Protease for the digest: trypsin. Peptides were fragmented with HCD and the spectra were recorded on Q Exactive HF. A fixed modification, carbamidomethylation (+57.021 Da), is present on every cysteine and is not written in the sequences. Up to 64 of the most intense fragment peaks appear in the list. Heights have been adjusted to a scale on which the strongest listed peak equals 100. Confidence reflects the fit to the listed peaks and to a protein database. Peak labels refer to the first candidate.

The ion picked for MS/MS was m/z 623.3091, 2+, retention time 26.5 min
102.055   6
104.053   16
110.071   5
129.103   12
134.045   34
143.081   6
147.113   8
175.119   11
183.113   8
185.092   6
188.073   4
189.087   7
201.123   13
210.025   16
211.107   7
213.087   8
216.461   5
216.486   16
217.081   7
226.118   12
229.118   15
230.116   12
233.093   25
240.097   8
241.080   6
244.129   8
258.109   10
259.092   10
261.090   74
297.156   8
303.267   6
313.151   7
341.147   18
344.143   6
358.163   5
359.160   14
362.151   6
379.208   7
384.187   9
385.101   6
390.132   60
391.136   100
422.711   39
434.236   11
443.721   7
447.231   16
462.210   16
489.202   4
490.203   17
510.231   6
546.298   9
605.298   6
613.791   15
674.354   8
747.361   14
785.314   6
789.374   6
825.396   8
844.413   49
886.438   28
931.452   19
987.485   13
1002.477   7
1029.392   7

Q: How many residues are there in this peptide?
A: Peptide length = 13 residues.

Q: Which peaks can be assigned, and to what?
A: 143.081 [b(2)]; 175.119 [y(1)]; 226.118 [b(3)-H2O]; 244.129 [b(3)]; 297.156 [b(4)-H2O]; 384.187 [b(5)-H2O]; 422.711 [y(8) 2+]; 434.236 [y(4)]; 747.361 [y(7)]; 844.413 [y(8)]; 931.452 [y(9)]; 1002.477 [y(10)]

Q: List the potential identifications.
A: AATASPPTDGTTR
Confidence: 99%

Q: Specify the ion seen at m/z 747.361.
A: The identity of the m/z 747.361 peak is y(7): the last 7 residues (PTDGTTR), charge 1+.

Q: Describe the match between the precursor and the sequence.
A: Taking 623.3071 as the calculated m/z, the error equals +3.2 ppm.

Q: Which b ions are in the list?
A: b2 and b3.

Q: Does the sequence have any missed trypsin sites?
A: Missed sites: 0.